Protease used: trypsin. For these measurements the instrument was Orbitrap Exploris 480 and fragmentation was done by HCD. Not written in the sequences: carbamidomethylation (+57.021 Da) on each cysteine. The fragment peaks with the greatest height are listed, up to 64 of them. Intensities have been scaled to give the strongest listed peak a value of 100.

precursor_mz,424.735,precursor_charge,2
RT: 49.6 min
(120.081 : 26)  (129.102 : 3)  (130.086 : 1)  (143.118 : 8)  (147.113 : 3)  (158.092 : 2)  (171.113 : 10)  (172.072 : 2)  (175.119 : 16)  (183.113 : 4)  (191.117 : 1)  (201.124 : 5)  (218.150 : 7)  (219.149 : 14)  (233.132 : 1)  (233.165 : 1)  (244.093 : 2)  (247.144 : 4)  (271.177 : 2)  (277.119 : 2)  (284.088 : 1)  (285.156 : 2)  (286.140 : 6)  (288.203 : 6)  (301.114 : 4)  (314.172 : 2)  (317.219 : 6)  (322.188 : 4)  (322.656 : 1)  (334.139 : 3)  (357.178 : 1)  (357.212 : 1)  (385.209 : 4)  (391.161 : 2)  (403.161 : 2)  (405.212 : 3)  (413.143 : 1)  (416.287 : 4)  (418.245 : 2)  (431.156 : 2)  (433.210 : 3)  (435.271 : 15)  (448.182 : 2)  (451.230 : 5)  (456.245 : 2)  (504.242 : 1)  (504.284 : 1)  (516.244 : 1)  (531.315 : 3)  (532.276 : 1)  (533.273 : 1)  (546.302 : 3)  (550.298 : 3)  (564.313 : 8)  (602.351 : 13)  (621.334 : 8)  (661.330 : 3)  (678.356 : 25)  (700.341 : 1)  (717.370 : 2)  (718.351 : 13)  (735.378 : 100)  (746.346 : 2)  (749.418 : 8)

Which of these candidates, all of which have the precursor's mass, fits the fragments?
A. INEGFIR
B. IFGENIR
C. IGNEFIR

C, i.e. IGNEFIR. The counts of b and y ions that match are 6 for A, 3 for B and 8 for C.

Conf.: firm
Peak assignments: 175.119 y1 +R, 288.203 y2 +I, 435.271 y3 +F, 564.313 y4 +E, 678.356 y5 +N, 735.378 y6 +G, 171.113 b2 +IG, 285.156 b3 +N, 158.092 y1-NH3, 271.177 y2-NH3, 418.245 y3-NH3, 546.302 y4-H2O, 661.330 y5-NH3, 717.370 y6-H2O, 718.351 y6-NH3, 143.118 a2, 172.072 internal GN, 244.093 internal NE, 277.119 internal EF, 301.114 internal GNE, 391.161 internal NEF, 448.182 internal GNEF, 504.242 internal NEFI, 120.081 immonium F
Probable co-eluting peptide: VFADVVAK [z=2] - 147.113 y1, 218.150 y2, 247.144 b2, 317.219 y3, 416.287 y4, 433.210 b4, 531.315 y5, 532.276 b5, 602.351 y6, 749.418 y7